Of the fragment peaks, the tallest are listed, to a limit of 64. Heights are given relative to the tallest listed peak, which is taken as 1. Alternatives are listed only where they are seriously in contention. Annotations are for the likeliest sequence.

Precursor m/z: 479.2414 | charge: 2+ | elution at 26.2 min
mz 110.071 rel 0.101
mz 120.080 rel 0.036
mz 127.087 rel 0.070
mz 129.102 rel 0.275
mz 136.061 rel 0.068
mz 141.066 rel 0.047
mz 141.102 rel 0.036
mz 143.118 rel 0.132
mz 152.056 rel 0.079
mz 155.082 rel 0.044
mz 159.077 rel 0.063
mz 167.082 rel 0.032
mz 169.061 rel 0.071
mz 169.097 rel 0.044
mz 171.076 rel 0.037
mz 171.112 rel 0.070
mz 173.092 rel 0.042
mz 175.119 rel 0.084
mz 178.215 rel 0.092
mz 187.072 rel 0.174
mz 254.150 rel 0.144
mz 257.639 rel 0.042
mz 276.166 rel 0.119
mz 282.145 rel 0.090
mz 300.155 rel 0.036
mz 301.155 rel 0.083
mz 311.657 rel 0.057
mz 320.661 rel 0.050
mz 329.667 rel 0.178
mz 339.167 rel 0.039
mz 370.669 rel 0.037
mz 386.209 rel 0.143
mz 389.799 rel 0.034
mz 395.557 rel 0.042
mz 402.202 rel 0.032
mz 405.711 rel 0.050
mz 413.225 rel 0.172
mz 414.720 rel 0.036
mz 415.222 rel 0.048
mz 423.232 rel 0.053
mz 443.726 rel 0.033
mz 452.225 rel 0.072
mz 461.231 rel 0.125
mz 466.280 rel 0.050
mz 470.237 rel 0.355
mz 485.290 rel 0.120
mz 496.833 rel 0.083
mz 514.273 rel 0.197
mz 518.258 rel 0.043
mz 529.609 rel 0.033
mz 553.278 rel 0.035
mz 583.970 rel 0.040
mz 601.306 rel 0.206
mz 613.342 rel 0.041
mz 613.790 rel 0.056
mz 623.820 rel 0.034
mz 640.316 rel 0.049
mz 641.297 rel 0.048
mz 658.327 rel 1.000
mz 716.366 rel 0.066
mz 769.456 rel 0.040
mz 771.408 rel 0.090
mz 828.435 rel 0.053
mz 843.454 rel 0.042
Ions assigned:
175.119: y1
276.166: y2
413.225: y3
514.273: y4
257.639: y4++
601.306: y5
301.155: y5++
658.327: y6
329.667: y6++
771.408: y7
386.209: y7++
828.435: y8
414.720: y8++
187.072: b2
300.155: b3
640.316: y6-H2O
641.297: y6-NH3
320.661: y6-H2O++
405.711: y8-H2O++
169.061: b2-H2O
282.145: b3-H2O
339.167: b4-H2O
159.077: a2
470.237: p-H2O++
143.118: internal GI-CO
171.112: internal GI
110.071: H immonium
Peptide: EGIGSTHTR [99%]
Modifications: none | Chemical formula: C38H64N14O15 | Intensity explained: 62% | Protein match: Aldehyde oxidase (AOX1, Q06278) | Taxon: Homo sapiens

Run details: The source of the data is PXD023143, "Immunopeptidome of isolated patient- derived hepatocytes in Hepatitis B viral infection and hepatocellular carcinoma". Organism of origin: Homo sapiens. Recorded for this sample: extract: HLA-I bound peptides (immunoprecipitation). Take into account that no protease digestion was applied to these peptides. Acquisition details: instrument Orbitrap Fusion Lumos, fragmentation HCD.